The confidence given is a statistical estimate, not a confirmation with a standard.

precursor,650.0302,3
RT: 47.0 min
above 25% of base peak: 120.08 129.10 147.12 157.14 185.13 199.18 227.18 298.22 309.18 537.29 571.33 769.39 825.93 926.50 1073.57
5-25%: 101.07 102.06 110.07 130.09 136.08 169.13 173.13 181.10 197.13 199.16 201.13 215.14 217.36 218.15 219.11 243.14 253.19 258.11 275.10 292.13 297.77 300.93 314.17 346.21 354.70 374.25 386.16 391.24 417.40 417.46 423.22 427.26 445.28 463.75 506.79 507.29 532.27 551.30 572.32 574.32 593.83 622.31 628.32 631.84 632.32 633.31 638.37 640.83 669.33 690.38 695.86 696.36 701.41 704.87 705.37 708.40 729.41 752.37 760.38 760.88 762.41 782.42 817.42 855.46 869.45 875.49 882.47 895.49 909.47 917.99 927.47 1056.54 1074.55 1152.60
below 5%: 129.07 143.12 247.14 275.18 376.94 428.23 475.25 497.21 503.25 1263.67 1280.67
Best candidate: IAILEQQEQILHGEQAK
Reliability: confident
Other possibilities: none in contention
Modifications: none
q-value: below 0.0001
Taxon: Leuconostoc gasicomitatum
Observed mass: 1947.069 Da
Peak labels: immonium Q (101.07), immonium E (102.06), immonium H (110.07), y_1-H2O (129.10), y_1-NH3 (130.09), y_1 (147.12), a_2 (157.14), b_2 (185.13), y_2-NH3 (201.13), y_2 (218.15), b_3 (298.22), y_3 (346.21), y_4 (475.25), y_5 (532.27), y_11-H2O^2 (631.84), y_11-NH3^2 (632.32), y_11^2 (640.83), y_6 (669.33), y_12-H2O^2 (695.86), y_12-NH3^2 (696.36), y_12^2 (704.87), y_12^2 iso1 (705.37), y_13-H2O^2 (760.38), y_13-NH3^2 (760.88), y_13^2 (769.39), y_7 (782.42), y_14-NH3^2 (817.42), y_14^2 (825.93), y_15^2 (882.47), y_8 (895.49), y_16-NH3^2 (909.47), y_16^2 (917.99), y_10 (1152.60), y_11 (1280.67)

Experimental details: Recorded for this sample: material: bacterial cells; medium: meat simulation medium; time: exponential growth phase. Cleaved with trypsin. Fragmentation: HCD; instrument: Q Exactive HF-X.